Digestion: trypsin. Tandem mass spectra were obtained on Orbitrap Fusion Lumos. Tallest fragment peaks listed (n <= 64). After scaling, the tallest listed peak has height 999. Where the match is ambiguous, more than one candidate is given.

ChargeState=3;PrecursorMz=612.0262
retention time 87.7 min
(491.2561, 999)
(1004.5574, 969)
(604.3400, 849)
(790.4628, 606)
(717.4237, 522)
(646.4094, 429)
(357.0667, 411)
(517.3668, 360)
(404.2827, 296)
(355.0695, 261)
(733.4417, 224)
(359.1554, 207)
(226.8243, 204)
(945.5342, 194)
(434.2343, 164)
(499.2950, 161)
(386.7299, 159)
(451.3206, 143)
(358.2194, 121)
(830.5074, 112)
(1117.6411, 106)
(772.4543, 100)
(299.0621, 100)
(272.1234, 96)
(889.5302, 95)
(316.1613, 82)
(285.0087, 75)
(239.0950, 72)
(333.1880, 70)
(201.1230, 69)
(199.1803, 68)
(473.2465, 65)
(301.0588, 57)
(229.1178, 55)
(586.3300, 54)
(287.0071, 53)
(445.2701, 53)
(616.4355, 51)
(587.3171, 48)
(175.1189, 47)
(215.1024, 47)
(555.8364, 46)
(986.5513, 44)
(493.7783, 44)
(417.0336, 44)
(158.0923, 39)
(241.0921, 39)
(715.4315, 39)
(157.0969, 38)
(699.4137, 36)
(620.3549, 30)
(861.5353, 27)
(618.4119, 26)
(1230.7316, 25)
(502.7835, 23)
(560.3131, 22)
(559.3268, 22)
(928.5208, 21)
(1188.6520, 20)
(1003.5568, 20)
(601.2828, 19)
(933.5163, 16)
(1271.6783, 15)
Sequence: [+304.2071]-VLESGVDILIGTTGR
Estimated confidence: very strong
Lower-ranked matches: none close
Elemental formula: C74[13C]7H141N19[15N]2O26; Theoretical neutral mass: 1833.0532 Da; Matched intensity: 75%; Precursor neutral mass: 1833.057 Da; Residues the ladder does not order: T13-G14
Fragment matches: 175.1189 [y1] | 333.1880 [y3] | 434.2343 [y4] | 491.2561 [y5] | 604.3400 [y6] | 717.4237 [y7] | 830.5074 [y8] | 945.5342 [y9] | 1188.6520 [y12] | 404.2827 [b1] | 517.3668 [b2] | 646.4094 [b3] | 733.4417 [b4] | 790.4628 [b5] | 889.5302 [b6] | 1004.5574 [b7] | 1117.6411 [b8] | 1230.7316 [b9] | 158.0923 [y1-NH3] | 316.1613 [y3-NH3] | 473.2465 [y5-H2O] | 586.3300 [y6-H2O] | 587.3171 [y6-NH3] | 699.4137 [y7-H2O] | 715.4315 [b4-H2O] | 772.4543 [b5-H2O] | 986.5513 [b7-H2O] | 618.4119 [a3] | 861.5353 [a6] | 157.0969 [GV internal] | 201.1230 [DI-CO internal] | 215.1024 [VD internal] | 229.1178 [DI internal] | 272.1234 [GVD internal] | 359.1554 [SGVD internal]